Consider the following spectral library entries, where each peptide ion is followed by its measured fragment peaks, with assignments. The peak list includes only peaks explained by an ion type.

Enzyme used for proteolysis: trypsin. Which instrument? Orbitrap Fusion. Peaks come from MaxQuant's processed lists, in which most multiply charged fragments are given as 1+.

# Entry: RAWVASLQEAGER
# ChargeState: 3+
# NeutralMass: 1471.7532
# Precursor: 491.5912
# Product m/z	relative abundance	assignment
671.362	100	b6
432.220	69	y4
689.317	63	y6
175.120	58	y1
561.267	53	y5
513.293	52	b4
653.351	46	b6-H2O
584.334	32	b5
889.439	23	y8
Confidence: 0.99